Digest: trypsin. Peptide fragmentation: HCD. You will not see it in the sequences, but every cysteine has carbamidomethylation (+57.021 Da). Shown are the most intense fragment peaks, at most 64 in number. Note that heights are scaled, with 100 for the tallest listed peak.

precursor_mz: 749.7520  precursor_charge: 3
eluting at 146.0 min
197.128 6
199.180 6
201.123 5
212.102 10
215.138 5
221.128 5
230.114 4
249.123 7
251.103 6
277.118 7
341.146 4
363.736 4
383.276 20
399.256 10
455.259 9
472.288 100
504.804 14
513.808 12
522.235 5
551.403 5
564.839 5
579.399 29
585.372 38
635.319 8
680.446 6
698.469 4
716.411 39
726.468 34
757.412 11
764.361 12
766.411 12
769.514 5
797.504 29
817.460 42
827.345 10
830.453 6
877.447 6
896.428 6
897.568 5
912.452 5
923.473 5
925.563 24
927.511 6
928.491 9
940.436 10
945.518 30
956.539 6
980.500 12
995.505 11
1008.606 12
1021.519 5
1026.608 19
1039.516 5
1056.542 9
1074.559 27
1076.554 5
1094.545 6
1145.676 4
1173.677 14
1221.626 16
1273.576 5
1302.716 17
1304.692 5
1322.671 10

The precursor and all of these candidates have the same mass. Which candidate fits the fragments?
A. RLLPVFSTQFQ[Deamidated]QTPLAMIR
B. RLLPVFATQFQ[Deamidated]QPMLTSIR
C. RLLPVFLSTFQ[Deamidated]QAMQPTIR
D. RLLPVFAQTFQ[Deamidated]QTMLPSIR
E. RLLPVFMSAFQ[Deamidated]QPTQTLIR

The peptide is RLLPVFAQTFQ[Deamidated]QTMLPSIR (D).

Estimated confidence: 99%
Identified fragments:
mz,ion
197.128,PV internal
201.123,SI internal
212.102,QT-H2O internal
221.128,TF-CO internal
230.114,QT internal
249.123,TF internal
277.118,FQ[Deamidated] internal
363.736,b6 2+
383.276,b3
399.256,b7 2+
455.259,y4-NH3
472.288,y4
504.804,b9-H2O 2+
513.808,b9 2+
551.403,a5
579.399,b5
585.372,y5
698.469,a6
716.411,y6
726.468,b6
757.412,b13-H2O 2+
766.411,b13 2+
797.504,b7
817.460,y7
897.568,a8
925.563,b8
927.511,y8-H2O
928.491,y8-NH3
945.518,y8
1008.606,b9-H2O
1026.608,b9
1056.542,y9-H2O
1074.559,y9
1145.676,a10
1173.677,b10
1221.626,y10
1302.716,b11
1322.671,y11